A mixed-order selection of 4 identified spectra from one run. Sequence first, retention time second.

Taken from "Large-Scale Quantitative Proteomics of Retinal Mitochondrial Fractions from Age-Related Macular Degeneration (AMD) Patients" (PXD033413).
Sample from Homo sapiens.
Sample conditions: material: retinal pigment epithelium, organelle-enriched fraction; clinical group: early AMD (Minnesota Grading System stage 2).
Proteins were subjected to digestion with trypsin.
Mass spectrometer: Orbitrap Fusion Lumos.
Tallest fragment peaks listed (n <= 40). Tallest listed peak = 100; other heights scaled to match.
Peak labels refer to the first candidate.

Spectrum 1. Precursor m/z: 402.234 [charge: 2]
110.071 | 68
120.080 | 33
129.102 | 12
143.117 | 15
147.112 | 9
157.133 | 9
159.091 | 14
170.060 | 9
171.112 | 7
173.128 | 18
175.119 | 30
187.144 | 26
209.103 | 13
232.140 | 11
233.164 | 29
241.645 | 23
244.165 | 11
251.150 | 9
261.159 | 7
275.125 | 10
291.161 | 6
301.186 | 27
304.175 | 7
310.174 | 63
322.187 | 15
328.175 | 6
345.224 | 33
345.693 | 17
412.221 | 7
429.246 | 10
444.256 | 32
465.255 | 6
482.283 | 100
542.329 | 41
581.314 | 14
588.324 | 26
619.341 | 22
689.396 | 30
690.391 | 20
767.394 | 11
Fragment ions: 175.12 -> y1 +R, 232.14 -> y2 +G, 345.22 -> y3 +L, 482.28 -> y4 +H, 241.65 -> y4++, 619.34 -> y5 +H, 310.17 -> y5++, 322.19 -> b3 +ALH, 465.26 -> y4-NH3, 304.18 -> b3-H2O, 157.13 -> a2, 143.12 -> internal LG-CO, 171.11 -> internal LG, 251.15 -> internal LH, 275.13 -> internal HH, 110.07 -> imm H
Sequence: ALHHLGR
Match probability: 0.98
Other candidates: none
RT: 47.3 min

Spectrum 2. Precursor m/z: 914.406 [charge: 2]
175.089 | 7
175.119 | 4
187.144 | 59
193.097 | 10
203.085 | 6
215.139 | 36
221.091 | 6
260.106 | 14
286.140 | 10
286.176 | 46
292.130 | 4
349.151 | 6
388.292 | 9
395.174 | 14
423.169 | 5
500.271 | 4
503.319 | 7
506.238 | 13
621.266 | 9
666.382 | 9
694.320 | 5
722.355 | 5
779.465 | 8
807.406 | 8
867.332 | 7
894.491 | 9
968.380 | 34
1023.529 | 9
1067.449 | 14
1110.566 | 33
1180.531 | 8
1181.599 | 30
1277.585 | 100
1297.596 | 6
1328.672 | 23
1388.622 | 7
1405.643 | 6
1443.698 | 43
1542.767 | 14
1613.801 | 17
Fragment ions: 175.12 -> y1 +R, 506.24 -> y4 +AME, 621.27 -> y5 +D, 867.33 -> y7 +MD, 968.38 -> y8 +T, 1067.45 -> y9 +V, 1180.53 -> y10 +L, 1277.59 -> y11 +P, 1405.64 -> y12 +Q, 203.09 -> b2 +AM, 260.11 -> b3 +G, 423.17 -> b4 +Y, 1388.62 -> y12-NH3, 694.32 -> y12-H2O++, 175.09 -> a2, 395.17 -> a4, 349.15 -> internal GYQ
Sequence: AMGYQPLVTMDDAMER
Match probability: 0.99
Other candidates: none
Further peaks fit a co-eluting peptide: TIAVDFASEDIYDKIK (2+, m/z 914.47): 215.14 -> b2, 286.18 -> b3, 388.29 -> y3, 500.27 -> b5, 503.32 -> y4, 666.38 -> y5, 779.47 -> y6, 894.49 -> y7, 1023.53 -> y8, 1110.57 -> y9, 1181.60 -> y10, 1328.67 -> y11, 1443.70 -> y12, 1542.77 -> y13, 1613.80 -> y14
RT: 95.4 min

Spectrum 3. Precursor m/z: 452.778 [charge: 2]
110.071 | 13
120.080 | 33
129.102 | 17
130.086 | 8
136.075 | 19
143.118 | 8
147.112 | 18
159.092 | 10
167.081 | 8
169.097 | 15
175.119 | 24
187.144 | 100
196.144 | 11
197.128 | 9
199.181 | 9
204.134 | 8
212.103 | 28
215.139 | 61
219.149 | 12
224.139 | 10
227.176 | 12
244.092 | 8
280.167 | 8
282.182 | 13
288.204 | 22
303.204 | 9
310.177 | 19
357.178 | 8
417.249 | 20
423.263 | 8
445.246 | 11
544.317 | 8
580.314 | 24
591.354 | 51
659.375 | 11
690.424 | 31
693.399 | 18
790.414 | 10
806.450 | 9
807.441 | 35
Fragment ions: 147.11 -> y1 +K, 310.18 -> y2 +Y, 423.26 -> y3 +L, 591.35 -> y5 +PA, 690.42 -> y6 +V, 215.14 -> b2 +TL, 129.10 -> y1-H2O, 130.09 -> y1-NH3, 197.13 -> b2-H2O, 187.14 -> a2, 169.10 -> internal PA, 282.18 -> internal PAL, 445.25 -> internal PALY, 136.08 -> imm Y
Sequence: TLVPALYK
Match probability: 0.99
Other candidates: none
RT: 63.7 min

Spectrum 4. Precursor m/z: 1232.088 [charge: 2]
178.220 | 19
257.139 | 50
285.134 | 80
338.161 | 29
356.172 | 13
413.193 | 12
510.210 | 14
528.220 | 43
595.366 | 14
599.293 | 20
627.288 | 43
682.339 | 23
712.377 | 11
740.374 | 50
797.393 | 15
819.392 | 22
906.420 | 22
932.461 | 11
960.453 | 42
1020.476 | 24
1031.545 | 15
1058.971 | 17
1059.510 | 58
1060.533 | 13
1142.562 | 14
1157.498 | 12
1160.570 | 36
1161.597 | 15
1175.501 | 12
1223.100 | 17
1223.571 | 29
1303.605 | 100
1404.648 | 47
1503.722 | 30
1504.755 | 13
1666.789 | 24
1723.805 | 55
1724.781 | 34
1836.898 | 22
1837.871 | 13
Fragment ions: 682.34 -> y6, 819.39 -> y7 +H, 906.42 -> y8 +S, 1020.48 -> y9 +N, 1303.61 -> y11 +PW, 1404.65 -> y12 +T, 1503.72 -> y13 +V, 1666.79 -> y14 +Y, 1723.81 -> y15 +G, 1836.90 -> y16 +L, 285.13 -> b2 +HF, 356.17 -> b3 +A, 413.19 -> b4 +G, 528.22 -> b5 +D, 627.29 -> b6 +V, 740.37 -> b7 +L, 797.39 -> b8 +G, 960.45 -> b9 +Y, 1160.57 -> b11 +VT, 1058.97 -> b19++, 338.16 -> b3-H2O, 510.21 -> b5-H2O, 1142.56 -> b11-H2O, 257.14 -> a2, 599.29 -> a6, 712.38 -> a7, 932.46 -> a9, 1223.57 -> parent-NH3++
Sequence: HFAGDVLGYVTPWNSHGYDVTK
Match probability: 0.99
Other candidates: none
RT: 96.6 min